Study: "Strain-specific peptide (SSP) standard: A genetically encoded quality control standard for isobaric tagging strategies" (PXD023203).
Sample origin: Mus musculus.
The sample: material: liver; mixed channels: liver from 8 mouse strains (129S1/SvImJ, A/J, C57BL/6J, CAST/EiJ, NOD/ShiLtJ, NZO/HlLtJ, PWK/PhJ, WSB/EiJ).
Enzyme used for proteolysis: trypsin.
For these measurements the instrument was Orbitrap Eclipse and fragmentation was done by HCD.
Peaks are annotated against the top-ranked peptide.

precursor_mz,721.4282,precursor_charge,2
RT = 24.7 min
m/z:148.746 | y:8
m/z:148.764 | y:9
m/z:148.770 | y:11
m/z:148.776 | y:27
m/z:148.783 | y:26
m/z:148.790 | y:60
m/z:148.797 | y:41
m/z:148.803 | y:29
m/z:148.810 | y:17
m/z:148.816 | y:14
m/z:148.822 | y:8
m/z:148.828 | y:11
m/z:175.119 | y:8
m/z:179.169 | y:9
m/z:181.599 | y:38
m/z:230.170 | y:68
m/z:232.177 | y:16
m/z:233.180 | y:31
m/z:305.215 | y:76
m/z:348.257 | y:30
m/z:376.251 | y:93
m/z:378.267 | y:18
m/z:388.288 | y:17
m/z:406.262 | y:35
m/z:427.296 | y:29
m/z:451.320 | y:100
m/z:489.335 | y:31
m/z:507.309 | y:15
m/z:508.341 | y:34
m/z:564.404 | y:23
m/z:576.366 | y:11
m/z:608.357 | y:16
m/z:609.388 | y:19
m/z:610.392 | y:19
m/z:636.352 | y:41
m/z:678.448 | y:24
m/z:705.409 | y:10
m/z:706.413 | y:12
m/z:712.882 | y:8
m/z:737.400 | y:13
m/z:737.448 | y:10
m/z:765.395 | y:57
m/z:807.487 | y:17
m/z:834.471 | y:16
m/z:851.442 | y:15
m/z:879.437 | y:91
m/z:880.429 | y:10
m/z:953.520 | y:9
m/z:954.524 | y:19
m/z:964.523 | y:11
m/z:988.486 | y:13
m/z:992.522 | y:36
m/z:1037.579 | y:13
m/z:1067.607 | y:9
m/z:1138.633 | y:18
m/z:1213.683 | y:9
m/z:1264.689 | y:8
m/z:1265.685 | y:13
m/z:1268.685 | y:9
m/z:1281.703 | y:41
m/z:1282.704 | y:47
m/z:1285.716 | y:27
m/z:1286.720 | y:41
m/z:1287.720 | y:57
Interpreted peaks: 451.32 y1 +K[+304.2071] | 508.34 y2 +G | 609.39 y3 +T | 737.45 y4 +Q | 953.52 y6 +SE | 376.25 b1 +[+304.2071]-A | 489.34 b2 +I | 576.37 b3 +S | 705.41 b4 +E | 348.26 a1 | 305.22 cleaved tag
Rank 1: [+304.2071]-AISEQTGK[+304.2071]
P(correct): 99%
Chemical formula: C50[13C]14H110N12[15N]4O20
Calculated mass: 1440.8433 Da
Source protein: ATP-citrate synthase (Acly, Q91V92)
Protein positions: 5-12
Organism: Mus musculus
Observed mass: 1440.842 Da
Stretches of unproven order: none
Further peaks fit a co-eluting peptide: [+304.2071]-TTEENIK[+304.2071] (2+), giving 507.31 b2 | 564.40 y2 | 636.35 b3 | 678.45 y3 | 765.40 b4 | 807.49 y4 | 879.44 b5 | 992.52 b6 | 1037.58 y6